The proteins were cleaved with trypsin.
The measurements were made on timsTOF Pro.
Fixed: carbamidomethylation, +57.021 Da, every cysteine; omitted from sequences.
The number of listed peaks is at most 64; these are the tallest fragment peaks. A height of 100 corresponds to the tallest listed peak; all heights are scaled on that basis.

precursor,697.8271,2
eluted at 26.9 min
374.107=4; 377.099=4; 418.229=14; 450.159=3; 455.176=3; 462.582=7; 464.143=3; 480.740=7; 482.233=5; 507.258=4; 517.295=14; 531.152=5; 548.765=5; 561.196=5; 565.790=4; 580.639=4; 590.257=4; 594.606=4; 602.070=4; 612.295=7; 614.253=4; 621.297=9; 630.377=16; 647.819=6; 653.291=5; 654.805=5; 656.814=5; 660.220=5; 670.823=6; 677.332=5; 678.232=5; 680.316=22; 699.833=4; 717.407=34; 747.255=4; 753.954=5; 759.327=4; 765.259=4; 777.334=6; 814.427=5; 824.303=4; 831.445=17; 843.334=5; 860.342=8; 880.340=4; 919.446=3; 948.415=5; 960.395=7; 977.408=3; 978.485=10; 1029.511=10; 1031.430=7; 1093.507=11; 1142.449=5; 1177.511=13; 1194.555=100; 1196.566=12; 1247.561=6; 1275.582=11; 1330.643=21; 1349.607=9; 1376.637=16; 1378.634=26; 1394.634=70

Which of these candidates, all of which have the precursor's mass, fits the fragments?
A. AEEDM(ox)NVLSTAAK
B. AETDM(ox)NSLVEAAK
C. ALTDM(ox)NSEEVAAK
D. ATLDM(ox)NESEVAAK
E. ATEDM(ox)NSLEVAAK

Best fit: B
Matched b and y ion counts: 2 for A, 12 for B, 2 for C, 2 for D and 9 for E.

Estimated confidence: secure
Peak assignments:
y4: 418.23
y5: 517.30
y6: 630.38
y7: 717.41
y8: 831.45
y9: 978.49
y10: 1093.51
y11: 1194.56
b6: 678.23
b7: 765.26
b9: 977.41
b11: 1177.51
y8-17: 814.43
y9-18(2+): 480.74
y10-64: 1029.51
y12-18(2+): 653.29
b6-18: 660.22
b7-18: 747.26
b8-18: 860.34
b9-17: 960.40
parent: 1394.63
DM(ox)NS internal: 464.14